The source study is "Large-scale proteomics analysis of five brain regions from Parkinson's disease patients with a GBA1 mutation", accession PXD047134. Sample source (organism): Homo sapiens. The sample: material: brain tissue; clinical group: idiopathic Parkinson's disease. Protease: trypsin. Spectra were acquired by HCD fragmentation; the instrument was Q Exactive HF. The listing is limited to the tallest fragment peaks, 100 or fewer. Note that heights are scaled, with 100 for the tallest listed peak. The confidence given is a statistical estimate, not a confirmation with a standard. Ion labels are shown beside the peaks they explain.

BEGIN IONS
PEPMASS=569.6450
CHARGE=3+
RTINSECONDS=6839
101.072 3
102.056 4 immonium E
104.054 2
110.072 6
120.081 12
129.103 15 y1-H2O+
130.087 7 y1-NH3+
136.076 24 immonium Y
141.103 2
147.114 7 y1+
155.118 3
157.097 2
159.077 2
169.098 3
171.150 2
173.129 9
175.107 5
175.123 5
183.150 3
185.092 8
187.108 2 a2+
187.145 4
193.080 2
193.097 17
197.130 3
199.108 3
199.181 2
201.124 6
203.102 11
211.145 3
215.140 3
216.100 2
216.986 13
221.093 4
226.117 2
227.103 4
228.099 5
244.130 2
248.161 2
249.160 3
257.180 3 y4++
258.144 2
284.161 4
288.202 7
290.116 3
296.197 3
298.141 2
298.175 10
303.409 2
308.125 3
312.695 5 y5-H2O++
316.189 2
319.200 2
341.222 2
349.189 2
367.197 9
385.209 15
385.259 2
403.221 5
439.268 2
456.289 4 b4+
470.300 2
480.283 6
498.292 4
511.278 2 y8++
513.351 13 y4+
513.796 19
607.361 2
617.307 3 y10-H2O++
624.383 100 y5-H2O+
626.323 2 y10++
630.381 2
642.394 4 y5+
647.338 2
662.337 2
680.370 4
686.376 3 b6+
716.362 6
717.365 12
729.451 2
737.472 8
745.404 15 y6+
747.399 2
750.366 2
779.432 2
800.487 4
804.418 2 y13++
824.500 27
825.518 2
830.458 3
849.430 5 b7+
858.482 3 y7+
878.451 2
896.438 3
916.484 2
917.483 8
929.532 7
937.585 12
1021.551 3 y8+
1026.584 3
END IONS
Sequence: VDKITEYLCEPLRK
Confidence: firm
Mass error: +3.4 ppm; Intensity explained: 37%; Backbone bonds with an ion: 8 of 13; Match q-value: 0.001; Observed mass: 1705.913 Da